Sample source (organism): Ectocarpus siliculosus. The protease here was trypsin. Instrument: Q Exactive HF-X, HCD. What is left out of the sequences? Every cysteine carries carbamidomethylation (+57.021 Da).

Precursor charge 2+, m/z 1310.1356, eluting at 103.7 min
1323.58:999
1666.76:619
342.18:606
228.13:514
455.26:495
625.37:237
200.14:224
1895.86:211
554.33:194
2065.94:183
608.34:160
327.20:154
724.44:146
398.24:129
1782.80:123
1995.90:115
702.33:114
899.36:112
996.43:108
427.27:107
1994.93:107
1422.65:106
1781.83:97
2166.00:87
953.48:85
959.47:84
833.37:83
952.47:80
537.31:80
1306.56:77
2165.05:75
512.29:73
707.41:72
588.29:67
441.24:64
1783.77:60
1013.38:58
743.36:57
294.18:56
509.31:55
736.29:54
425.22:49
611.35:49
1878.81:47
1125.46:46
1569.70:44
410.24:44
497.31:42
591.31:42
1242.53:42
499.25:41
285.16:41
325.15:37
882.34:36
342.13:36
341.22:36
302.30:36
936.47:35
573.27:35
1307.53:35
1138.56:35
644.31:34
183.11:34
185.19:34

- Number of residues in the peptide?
  Peptide length = 22 residues.

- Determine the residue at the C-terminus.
  That is lysine (K).

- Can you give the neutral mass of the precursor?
  (m/z − 1.00728) × 2 = 2618.257 Da.

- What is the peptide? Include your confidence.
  {"NINIVAVNDPFVPTEYMNYMFK": "confident, 99%"}

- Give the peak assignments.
  a2 200.14, b2 228.13, internal AVN 285.16, y2 294.18, b3-NH3 325.15, internal NIV 327.20, internal INI 341.22, b3 342.18, internal NIVA 398.24, y3 425.22, a4 427.27, b4 455.26, b5-NH3 537.31, b5 554.33, y4 588.29, b6-NH3 608.34, b6 625.37, y5 702.33, b7-NH3 707.41, b7 724.44, internal PTEYMN 736.29, y6 833.37, b9-NH3 936.47, y7 996.43, y10-NH3 1306.56, y10 1323.58, y11 1422.65, y12 1569.70, y13 1666.76, y15-NH3 1878.81, y15 1895.86, y16 1994.93, y17 2065.94

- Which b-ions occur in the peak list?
  b2, b3, b4, b5, b6 and b7.

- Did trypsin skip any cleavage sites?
  Missed sites: 0.